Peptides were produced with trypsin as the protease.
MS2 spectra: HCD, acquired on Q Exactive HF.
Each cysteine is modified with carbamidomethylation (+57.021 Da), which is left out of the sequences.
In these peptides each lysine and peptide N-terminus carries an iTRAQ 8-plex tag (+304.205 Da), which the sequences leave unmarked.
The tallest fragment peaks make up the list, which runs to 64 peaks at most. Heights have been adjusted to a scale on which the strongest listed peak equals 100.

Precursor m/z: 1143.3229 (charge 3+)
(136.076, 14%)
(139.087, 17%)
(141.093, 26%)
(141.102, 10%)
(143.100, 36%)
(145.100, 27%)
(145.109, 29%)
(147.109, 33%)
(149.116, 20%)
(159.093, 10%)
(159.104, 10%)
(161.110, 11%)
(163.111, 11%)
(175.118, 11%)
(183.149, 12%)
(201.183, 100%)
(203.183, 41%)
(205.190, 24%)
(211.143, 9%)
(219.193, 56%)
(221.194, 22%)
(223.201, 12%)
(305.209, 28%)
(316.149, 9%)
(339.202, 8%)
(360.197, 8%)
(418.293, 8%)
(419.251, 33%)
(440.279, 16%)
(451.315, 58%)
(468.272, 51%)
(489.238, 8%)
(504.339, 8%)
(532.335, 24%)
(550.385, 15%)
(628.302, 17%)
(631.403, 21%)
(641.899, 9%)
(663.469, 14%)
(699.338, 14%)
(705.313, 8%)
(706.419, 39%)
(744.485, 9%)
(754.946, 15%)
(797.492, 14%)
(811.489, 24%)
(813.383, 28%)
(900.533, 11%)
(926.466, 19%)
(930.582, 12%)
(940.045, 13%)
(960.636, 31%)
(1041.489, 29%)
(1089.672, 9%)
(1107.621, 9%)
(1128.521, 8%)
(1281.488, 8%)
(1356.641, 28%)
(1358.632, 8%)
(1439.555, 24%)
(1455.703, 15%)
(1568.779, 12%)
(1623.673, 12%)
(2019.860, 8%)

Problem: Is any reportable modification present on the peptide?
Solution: Negative.

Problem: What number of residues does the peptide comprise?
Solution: It has 22 residues.

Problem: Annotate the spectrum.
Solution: 451.315 -> y1 +K, 550.385 -> y2 +V, 663.469 -> y3 +L, 960.636 -> y6 +PSI, 1089.672 -> y7 +E, 930.582 -> y11++, 468.272 -> b1 +Y, 628.302 -> b2 +C, 699.338 -> b3 +A, 813.383 -> b4 +N, 926.466 -> b5 +I, 1041.489 -> b6 +D, 1128.521 -> b7 +S, 1356.641 -> b9 +LD, 1455.703 -> b10 +V, 1568.779 -> b11 +L, 440.279 -> a1, 316.149 -> internal IDS, 339.202 -> internal PIQ, 136.076 -> immonium Y, 305.209 -> intact tag

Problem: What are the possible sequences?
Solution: YCANIDSLDVLPIQKEPSILVK, 99%

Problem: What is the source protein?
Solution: Probable 2-phosphosulfolactate phosphatase (comB, B0JV88), residues 219 to 240.